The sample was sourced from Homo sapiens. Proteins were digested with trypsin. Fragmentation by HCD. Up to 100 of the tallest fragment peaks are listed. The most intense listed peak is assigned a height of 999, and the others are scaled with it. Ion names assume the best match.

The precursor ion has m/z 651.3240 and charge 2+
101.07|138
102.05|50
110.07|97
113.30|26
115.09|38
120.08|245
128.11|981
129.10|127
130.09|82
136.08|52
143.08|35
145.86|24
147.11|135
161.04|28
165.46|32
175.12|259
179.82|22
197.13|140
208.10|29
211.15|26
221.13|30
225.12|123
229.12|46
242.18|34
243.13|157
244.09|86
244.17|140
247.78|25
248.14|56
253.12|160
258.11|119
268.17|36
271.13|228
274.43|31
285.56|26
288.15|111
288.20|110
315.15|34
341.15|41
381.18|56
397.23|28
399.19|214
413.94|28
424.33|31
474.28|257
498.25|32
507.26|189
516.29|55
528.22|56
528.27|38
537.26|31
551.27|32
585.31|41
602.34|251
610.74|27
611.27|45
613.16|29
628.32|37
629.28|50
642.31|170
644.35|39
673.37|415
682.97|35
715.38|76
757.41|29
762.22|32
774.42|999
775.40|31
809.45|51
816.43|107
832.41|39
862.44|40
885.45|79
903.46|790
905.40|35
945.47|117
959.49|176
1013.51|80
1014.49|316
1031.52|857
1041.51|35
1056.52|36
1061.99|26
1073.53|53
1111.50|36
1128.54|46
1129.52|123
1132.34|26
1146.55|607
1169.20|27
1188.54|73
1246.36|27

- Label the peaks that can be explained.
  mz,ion
175.12,y1 +R
288.20,y2 +L
474.28,y3 +W
602.34,y4 +Q
673.37,y5 +A
774.42,y6 +T
903.46,y7 +E
1031.52,y8 +Q
1146.55,y9 +D
271.13,b2 +[Acetyl]-LD
399.19,b3 +Q
629.28,b5 +ET
585.31,y4-NH3
885.45,y7-H2O
1013.51,y8-H2O
1014.49,y8-NH3
507.26,y8-H2O++
1128.54,y9-H2O
1129.52,y9-NH3
253.12,b2-H2O
381.18,b3-H2O
611.27,b5-H2O
128.11,a1
243.13,a2
244.09,int. DQ
258.11,int. QE
315.15,int. QW
101.07,immonium Q
102.05,immonium E

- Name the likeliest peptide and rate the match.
  [Acetyl]-LDQETAQWLR - 0.99

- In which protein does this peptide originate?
  Phosphopentomutase (PGM2, Q96G03), residues 15 to 24.

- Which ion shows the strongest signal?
  That peak, m/z 774.42, is y6: the last 6 residues (TAQWLR), charge 1+.

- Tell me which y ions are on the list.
  y1, y2, y3, y4, y5, y6, y7, y8 and y9.